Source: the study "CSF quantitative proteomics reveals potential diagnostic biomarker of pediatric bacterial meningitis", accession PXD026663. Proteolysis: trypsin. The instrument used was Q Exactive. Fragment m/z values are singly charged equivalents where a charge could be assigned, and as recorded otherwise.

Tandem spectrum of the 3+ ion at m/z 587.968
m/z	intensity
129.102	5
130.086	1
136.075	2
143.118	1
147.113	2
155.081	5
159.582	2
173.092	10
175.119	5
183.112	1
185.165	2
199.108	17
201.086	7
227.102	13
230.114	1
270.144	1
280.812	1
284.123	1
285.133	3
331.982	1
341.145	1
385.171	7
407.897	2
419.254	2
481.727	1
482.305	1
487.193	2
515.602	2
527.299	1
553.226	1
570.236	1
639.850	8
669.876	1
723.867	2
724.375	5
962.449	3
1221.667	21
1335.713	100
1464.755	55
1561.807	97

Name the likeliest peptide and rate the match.
AEPEGGPASEGAARPLPR
Certainty: confident, 99%

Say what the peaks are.
155.08 [int GP], 173.09 [a2], 175.12 [y1], 199.11 [int EP-CO], 201.09 [b2], 227.10 [int EP], 270.14 [a3], 284.12 [int PEG], 341.15 [int PEGG], 385.17 [int PASE], 419.25 [y8^2], 482.31 [y4], 527.30 [y10^2], 639.85 [y13^2], 723.87 [y15-H2O^2], 724.38 [y15-NH3^2], 1221.67 [y12], 1335.71 [y14], 1464.76 [y15], 1561.81 [y16]

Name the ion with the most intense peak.
The peak at m/z 1335.713 comes from y14, that is, the last 14 residues (GGPASEGAARPLPR), charge 1+.

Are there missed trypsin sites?
No site was missed.